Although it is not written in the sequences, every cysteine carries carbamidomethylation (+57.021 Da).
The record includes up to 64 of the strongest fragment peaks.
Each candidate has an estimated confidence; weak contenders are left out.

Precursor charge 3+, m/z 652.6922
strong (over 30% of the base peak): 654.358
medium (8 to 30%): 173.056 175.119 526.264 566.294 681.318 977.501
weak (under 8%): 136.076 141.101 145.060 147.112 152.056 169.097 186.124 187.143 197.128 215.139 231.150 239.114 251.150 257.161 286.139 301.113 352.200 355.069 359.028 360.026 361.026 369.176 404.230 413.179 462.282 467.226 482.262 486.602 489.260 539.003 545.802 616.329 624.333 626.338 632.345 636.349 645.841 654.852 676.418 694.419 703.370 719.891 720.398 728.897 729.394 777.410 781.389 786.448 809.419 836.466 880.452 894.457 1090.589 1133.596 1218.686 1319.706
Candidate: (carb)-EITIHTKLPAKDVYER (prob. 0.99)
Mods: carbamylation on the N-terminus | Molecular formula: C87H142N24O27 | Calculated mass: 1955.0476 Da | Error: +3.6 ppm | Matched intensity: 34% | Backbone bonds with an ion: 12 of 15 | Protein: Podocalyxin (PODXL, O00592) | Observed mass: 1955.055 Da
Peak assignments:
173.056	b1
977.501	y8
681.318	y5
175.119	y1
566.294	y4
489.260	y8(2+)
286.139	b2
369.176	b3-18
809.419	y6
880.452	y7
729.394	y12(2+) iso1
145.060	a1
1090.589	y9
720.398	y12-17(2+)
136.076	immonium Y
728.897	y12(2+)
482.262	b4-18
1218.686	y10
545.802	y9(2+)
467.226	y3
719.891	y12-18(2+)
352.200	internal-TIH

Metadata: The biological source of the sample is Homo sapiens. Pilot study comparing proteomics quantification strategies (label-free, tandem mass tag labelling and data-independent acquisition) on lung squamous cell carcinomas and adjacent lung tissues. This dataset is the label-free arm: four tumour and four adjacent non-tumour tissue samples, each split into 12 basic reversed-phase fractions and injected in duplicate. Recorded for this sample: material: lung tissue; clinical group: adjacent non-tumor lung; method: label-free LC-MS/MS, Q Exactive, basic reversed-phase fractionation; fraction: bRPLC fraction 05. The digesting enzyme was trypsin. The fragments were produced by HCD.